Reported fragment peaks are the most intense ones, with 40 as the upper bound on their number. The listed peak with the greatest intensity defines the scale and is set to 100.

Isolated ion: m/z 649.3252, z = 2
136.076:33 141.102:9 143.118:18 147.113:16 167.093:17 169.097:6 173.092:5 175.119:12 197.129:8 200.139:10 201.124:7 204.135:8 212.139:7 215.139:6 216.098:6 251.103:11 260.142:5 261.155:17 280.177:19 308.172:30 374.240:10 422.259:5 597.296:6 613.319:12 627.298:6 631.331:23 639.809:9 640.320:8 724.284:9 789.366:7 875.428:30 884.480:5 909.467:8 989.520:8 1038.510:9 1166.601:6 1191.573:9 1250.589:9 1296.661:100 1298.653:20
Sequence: MKETAEAYLGK[+57.0215]
Posterior probability: 20%
Could also be: MKETAE[+57.0215]AYLGK - 20%
Observed mass: 1296.636 Da
What each peak is (first sequence):
y1 204.135
y2 261.155
y3 374.240
y8 909.467
y9 1038.510
y10 1166.601
b2 260.142
parent-H2O++ 640.320
imm. Y 136.076

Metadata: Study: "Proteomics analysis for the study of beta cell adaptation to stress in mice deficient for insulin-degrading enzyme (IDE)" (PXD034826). The sample analysed here came from Mus musculus. Digested with trypsin. Spectra were acquired on timsTOF. Where isotope peaks gave a fragment's charge, it was converted to its singly charged m/z.